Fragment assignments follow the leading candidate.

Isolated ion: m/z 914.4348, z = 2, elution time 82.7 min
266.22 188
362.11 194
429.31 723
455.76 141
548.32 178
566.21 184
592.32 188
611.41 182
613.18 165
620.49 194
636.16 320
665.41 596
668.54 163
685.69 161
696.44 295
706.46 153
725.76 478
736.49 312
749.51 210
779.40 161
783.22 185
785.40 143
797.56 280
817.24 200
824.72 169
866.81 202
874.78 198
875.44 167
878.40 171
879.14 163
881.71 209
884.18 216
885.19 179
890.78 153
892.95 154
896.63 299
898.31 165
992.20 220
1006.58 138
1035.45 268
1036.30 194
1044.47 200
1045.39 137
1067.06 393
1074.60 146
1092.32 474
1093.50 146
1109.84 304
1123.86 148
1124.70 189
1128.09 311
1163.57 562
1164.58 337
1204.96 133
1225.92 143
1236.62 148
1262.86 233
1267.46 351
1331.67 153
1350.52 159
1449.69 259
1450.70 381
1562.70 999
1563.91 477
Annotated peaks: {"266.22": "y2", "362.11": "b3", "548.32": "b5-H2O", "566.21": "b5", "592.32": "y5", "665.41": "b6", "736.49": "b7", "1035.45": "y9", "1036.30": "y9 isotope", "1092.32": "y10", "1093.50": "y10 isotope", "1163.57": "y11", "1164.58": "y11 isotope", "1236.62": "b12", "1262.86": "y12", "1350.52": "b13", "1449.69": "b14", "1562.70": "b15"}
Candidate: DVFGFVAGSDQLNVISC(cam)
Confidence: 0.99
Mods: carbamidomethylation on C17
Molecular formula: C80H122N20O27S
Calculated monoisotopic mass: 1826.8509 Da
Mass error: +2.3 ppm
Matched intensity: 35%
Precursor neutral mass: 1826.855 Da
Residues whose order the peaks leave open: D1-F3, G4-F5, S9-L12, S16-C17

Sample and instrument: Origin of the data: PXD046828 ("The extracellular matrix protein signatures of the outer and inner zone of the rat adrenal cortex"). The sample analysed here came from Rattus norvegicus. Sample details: strain: Sprague-Dawley; extract: decellularized extracellular matrix; sex: female. Digested with trypsin. These are CID spectra acquired on LTQ Orbitrap Velos. Fragments were measured at unit resolution, so match them within 0.5 m/z.